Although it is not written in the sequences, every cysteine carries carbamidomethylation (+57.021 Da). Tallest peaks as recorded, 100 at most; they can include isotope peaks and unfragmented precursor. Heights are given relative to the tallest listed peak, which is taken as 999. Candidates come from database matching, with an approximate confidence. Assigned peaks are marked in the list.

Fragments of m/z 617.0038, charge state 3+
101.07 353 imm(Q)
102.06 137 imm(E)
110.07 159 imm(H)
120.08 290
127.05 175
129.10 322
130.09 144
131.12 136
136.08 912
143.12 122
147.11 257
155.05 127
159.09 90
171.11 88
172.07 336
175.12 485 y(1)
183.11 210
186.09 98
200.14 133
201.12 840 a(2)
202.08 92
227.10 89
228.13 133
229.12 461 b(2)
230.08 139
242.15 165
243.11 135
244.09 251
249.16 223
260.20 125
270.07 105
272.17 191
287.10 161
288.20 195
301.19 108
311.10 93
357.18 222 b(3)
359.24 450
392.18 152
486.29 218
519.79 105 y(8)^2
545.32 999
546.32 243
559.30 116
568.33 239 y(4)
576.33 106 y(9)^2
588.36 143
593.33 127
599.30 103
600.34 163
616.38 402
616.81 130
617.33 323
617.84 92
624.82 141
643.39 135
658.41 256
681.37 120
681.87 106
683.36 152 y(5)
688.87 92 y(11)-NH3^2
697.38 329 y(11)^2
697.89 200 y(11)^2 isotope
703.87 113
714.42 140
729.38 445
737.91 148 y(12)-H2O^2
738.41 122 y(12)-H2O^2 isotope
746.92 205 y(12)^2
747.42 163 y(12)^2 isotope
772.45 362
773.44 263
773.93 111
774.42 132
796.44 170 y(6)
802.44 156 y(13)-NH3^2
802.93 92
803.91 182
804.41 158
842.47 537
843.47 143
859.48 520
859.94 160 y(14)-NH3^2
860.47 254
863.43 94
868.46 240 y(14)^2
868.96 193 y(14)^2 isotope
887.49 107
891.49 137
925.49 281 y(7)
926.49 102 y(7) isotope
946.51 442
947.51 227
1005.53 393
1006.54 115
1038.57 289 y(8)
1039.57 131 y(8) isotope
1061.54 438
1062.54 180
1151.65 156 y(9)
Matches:
  IDQVNQLLELDHQKR, almost certain
Formula: C79H133N25O26; Calculated mass: 1847.9854 Da; Cleavages seen: 11 of 14; Protein: COP9 signalosome complex subunit 2 (COPS2, P61201); Position in protein: 402-416; Organism: Homo sapiens

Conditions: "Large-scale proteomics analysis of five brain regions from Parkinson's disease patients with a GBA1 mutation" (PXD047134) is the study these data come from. Sample origin: Homo sapiens. Digested with trypsin. Mass spectrometer Q Exactive HF, fragmentation HCD.